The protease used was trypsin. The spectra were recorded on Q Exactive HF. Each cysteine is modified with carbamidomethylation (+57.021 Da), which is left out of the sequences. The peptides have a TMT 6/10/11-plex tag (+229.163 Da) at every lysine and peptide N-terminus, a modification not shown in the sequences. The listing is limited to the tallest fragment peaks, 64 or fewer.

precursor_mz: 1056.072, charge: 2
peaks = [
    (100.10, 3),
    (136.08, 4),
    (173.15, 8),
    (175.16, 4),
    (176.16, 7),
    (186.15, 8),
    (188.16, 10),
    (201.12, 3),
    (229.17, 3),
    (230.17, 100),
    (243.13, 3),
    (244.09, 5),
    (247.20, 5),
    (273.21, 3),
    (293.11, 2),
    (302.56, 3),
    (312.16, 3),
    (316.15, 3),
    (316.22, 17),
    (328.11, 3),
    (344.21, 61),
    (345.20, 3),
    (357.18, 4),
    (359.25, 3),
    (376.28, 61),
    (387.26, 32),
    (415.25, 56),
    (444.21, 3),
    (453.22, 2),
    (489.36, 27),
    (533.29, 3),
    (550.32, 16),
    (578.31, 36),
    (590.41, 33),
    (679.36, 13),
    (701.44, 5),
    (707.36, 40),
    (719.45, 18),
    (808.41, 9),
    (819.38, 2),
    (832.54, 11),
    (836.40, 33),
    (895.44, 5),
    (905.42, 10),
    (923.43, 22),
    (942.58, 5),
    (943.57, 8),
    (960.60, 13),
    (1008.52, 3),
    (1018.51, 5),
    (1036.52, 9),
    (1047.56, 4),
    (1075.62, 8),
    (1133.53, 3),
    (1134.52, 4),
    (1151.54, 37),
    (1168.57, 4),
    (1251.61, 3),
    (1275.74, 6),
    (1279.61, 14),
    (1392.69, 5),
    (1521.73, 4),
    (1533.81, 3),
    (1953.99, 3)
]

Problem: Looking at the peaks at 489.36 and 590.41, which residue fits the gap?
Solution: A difference of 101.05 is observed; it matches threonine (T), residue mass 101.05.

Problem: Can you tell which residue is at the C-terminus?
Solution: That is lysine (K).

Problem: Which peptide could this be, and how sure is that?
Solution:
#1 NAYEESLDQLETLK (very strong, 99%)

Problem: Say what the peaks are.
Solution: 230.17 = tag ion | 344.21 = b1 | 376.28 = y1 | 415.25 = b2 | 707.36 = b4 | 1151.54 = b8 | 578.31 = b3 | 836.40 = b5 | 590.41 = y3 | 387.26 = a2 | 489.36 = y2 | 923.43 = b6 | 719.45 = y4 | 316.22 = a1 | 550.32 = a3 | 1279.61 = b9 | 960.60 = y6 | 679.36 = a4 | 832.54 = y5 | 905.42 = b6-H2O | 808.41 = a5 | 1036.52 = b7 | 943.57 = y6-NH3 | 1075.62 = y7 | 1275.74 = y9 | 244.09 = internal-DQ | 1392.69 = b10 | 895.44 = a6 | 701.44 = y4-H2O | 942.58 = y6-H2O | 1018.51 = b7-H2O | 1521.73 = b11 | 1134.52 = b8-NH3 | 357.18 = internal-LDQ | 136.08 = imm Y | 1047.56 = precursor-NH3(2+) | 1008.52 = a7 | 316.15 = internal-SLD | 1533.81 = y11 | 243.13 = internal-LE | 444.21 = internal-SLDQ | 201.12 = internal-SL | 1133.53 = b8-H2O | 1251.61 = a9 | 359.25 = y1-NH3 | 293.11 = internal-YE | 819.38 = b5-NH3

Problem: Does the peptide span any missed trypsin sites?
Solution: None.